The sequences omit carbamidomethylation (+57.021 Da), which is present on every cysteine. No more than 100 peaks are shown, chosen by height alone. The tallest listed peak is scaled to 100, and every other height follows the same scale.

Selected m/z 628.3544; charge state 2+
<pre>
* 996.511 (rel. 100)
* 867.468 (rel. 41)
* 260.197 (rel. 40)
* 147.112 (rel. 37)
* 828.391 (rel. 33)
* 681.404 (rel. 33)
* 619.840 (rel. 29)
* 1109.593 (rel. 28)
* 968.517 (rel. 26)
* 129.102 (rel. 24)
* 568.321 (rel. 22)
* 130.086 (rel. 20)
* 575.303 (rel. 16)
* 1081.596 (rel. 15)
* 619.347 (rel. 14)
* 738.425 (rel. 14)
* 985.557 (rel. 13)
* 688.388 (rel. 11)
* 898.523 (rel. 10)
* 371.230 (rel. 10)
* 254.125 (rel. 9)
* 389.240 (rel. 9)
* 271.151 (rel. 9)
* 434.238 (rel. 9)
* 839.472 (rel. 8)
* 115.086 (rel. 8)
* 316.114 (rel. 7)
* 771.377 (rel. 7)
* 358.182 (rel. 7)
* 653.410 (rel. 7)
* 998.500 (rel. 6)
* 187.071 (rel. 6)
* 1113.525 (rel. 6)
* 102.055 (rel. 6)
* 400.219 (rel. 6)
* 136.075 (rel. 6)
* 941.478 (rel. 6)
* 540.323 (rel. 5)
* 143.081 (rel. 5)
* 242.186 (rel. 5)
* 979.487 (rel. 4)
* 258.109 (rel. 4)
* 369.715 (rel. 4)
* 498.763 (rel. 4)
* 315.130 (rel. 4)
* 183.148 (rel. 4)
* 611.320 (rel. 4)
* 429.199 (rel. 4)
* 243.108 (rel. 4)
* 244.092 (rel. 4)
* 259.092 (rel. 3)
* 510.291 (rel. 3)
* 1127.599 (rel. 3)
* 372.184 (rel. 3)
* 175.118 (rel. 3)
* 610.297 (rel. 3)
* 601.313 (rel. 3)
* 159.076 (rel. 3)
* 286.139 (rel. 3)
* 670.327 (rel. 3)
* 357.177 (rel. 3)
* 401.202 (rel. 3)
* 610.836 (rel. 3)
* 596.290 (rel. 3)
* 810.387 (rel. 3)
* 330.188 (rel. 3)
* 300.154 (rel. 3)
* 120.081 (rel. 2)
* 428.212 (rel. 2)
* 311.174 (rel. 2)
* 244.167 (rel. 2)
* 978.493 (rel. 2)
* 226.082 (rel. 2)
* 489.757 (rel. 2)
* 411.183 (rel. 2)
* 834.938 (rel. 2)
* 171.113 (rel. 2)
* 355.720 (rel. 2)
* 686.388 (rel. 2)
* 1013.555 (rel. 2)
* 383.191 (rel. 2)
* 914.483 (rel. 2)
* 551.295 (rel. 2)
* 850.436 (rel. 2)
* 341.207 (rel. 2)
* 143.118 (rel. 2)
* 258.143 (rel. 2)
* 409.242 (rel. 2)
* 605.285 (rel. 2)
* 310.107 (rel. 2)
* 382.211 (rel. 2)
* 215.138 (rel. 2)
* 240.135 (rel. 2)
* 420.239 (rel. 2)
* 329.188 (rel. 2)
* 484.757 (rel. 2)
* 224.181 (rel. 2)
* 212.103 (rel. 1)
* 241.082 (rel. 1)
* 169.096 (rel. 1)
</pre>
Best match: NRSPILGEELK, 99%
Mods: none | Formula: C54H94N16O18 | Precursor error: +0.8 ppm | Explained intensity: 77% | Protein: Protein TIC 214 (ycf1, A0A0F6NG81) | Location: 957-967 | Precursor neutral mass: 1254.694 Da
What each peak is: 147.112 y1 +K; 260.197 y2 +L; 389.240 y3 +E; 575.303 y5 +GE; 688.388 y6 +L; 898.523 y8 +PI; 985.557 y9 +S; 271.151 b2 +NR; 358.182 b3 +S; 568.321 b5 +PI; 681.404 b6 +L; 341.207 b6^2; 738.425 b7 +G; 369.715 b7^2; 867.468 b8 +E; 434.238 b8^2; 996.511 b9 +E; 498.763 b9^2; 1109.593 b10 +L; 129.102 y1-H2O; 130.086 y1-NH3; 242.186 y2-H2O; 371.230 y3-H2O; 254.125 b2-NH3; 551.295 b5-NH3; 850.436 b8-NH3; 978.493 b9-H2O; 979.487 b9-NH3; 489.757 b9-H2O^2; 330.188 a3; 540.323 a5; 653.410 a6; 839.472 a8; 968.517 a9; 1081.596 a10; 619.347 p-H2O^2; 619.840 p-NH3^2; 143.118 int(LG-CO); 159.076 int(GE-CO); 171.113 int(LG); 187.071 int(GE); 241.082 int(EE-H2O); 259.092 int(EE); 300.154 int(LGE); 316.114 int(GEE); 429.199 int(LGEE); 510.291 int(PILGE); 102.055 E immonium

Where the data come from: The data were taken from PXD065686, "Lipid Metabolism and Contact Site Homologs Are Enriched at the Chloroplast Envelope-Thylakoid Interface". Source species: Lathyrus oleraceus. The study asks how lipids move from the chloroplast envelope to the thylakoid membrane, testing for direct membrane contacts. Pea chloroplast membranes were split into inner envelope and thylakoid fractions and then separated on continuous sucrose gradients. Serial gradient fractions were profiled by proteomics to find proteins enriched in an intermediate-density membrane population. Sample conditions: material: chloroplast membrane fraction; extract: sucrose gradient membrane fraction, in-gel tryptic digest. Protein digestion was performed with trypsin. The mass spectrometer used for acquisition was Orbitrap Eclipse.